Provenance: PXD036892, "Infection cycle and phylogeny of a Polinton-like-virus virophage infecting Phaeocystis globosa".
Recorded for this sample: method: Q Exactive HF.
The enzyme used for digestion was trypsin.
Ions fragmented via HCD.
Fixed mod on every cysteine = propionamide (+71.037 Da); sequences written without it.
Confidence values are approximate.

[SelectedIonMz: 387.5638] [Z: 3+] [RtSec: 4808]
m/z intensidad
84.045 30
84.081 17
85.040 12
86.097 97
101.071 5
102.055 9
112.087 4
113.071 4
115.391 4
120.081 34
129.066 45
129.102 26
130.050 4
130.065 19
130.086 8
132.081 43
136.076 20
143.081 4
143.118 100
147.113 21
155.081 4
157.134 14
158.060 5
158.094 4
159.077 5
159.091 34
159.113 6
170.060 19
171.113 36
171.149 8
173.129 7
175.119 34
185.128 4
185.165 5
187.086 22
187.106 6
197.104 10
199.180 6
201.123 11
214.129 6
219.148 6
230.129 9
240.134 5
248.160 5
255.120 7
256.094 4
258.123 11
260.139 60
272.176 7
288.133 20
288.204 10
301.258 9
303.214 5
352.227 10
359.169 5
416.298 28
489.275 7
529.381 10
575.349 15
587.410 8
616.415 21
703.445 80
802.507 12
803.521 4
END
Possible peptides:
- TWAVSSILRK, confident, 99%
Molecular formula: C53H89N15O14
Monoisotopic mass: 1159.6713 Da
Backbone bonds with an ion: 8 of 9
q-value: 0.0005
Protein match: Small ribosomal subunit protein uS17c (rps17, R9ZS62)
Position in protein: 70-79
Residues the ladder does not order: T1-W2
Explained peaks: immonium K-NH3 = 84.081 | immonium L/I = 86.097 | immonium R-NH3 = 112.087 | y1-H2O = 129.102 | y1-NH3 = 130.086 | y1 = 147.113 | immonium W = 159.091 | a2 = 260.139 | b2 = 288.133 | y2 = 303.214 | y6 2+ = 352.227 | b3 = 359.169 | y3 = 416.298 | y4 = 529.381 | y5 = 616.415 | y6 = 703.445 | y7 = 802.507